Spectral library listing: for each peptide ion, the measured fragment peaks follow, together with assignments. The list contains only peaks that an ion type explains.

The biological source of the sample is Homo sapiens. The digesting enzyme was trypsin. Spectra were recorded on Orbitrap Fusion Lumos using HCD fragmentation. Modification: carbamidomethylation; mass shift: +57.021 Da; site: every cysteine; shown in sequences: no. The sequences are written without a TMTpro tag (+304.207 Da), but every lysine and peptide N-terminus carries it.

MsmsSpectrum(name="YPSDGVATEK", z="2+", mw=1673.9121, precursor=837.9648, mz=[305.214, 440.283, 451.320, 468.278, 580.362, 604.328, 652.364, 681.410, 752.448, 767.390, 824.412, 828.959, 851.516, 895.484, 908.538, 923.479, 994.516, 1023.565, 1095.562, 1110.596, 1189.638, 1207.649, 1224.605], y=[20, 33, 26, 100, 16, 5, 4, 21, 31, 26, 7, 4, 4, 6, 43, 13, 10, 6, 4, 6, 8, 94, 8], assignment=["whole tag", "a1", "y1", "b1", "y2", "y9^2+", "b3", "y3", "y4", "b4", "b5", "p-H2O^2+", "y5", "a6", "y6", "b6", "b7", "y7", "b8", "y8", "y9-H2O", "y9", "b9"])
Posterior probability: 0.99

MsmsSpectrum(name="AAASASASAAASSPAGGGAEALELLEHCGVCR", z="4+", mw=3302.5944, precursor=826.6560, mz=[141.066, 141.102, 159.076, 169.097, 175.119, 212.103, 226.119, 230.113, 283.140, 301.150, 335.150, 340.162, 376.252, 411.199, 447.289, 491.239, 518.326, 587.348, 605.358, 651.270, 658.385, 665.984, 676.396, 728.856, 745.417, 763.427, 788.329, 816.454, 828.895, 834.464, 857.406, 885.917, 903.486, 914.427, 917.371, 921.495, 949.946, 974.523, 989.467, 992.532, 998.472, 1030.455, 1032.984, 1041.988, 1063.571, 1076.498, 1085.504, 1112.018, 1121.022, 1143.538, 1148.038, 1156.541, 1254.571, 1272.581, 1385.664, 1456.702, 1585.745, 1656.780, 1713.802, 1770.823, 1827.844, 1898.881, 1995.930], y=[3, 3, 6, 3, 4, 6, 3, 6, 3, 4, 6, 3, 4, 6, 7, 10, 23, 12, 19, 20, 10, 6, 40, 3, 22, 14, 32, 7, 3, 11, 5, 6, 13, 26, 33, 10, 12, 5, 6, 5, 100, 27, 3, 26, 5, 4, 24, 3, 18, 30, 3, 12, 3, 35, 27, 27, 15, 5, 6, 6, 8, 5, 4], assignment=["internal-AS-H2O", "internal-PA-CO", "internal-AS", "internal-PA", "y1", "internal-AAS-H2O", "internal-PAG", "internal-AAS", "internal-PAGG", "internal-AASA", "y2", "internal-PAGGG", "b1", "internal-PAGGGA", "b2", "y4", "b3", "b4-H2O", "b4", "y5", "b5-H2O", "y19^3+", "b5", "y12^2+", "b6-H2O", "b6", "y6", "b7-H2O", "y14^2+", "b7", "y15^2+", "y16^2+", "b8-H2O", "y17^2+", "y7", "b8", "y18^2+", "b9-H2O", "y19-H2O^2+", "b9", "y19^2+", "y8", "y20-H2O^2+", "y20^2+", "b10", "y21-H2O^2+", "y21^2+", "y22-H2O^2+", "y22^2+", "y9", "y23-NH3^2+", "y23^2+", "y10-H2O", "y10", "y11", "y12", "y13", "y14", "y15", "y16", "y17", "y18", "y19"])
Posterior probability: 0.99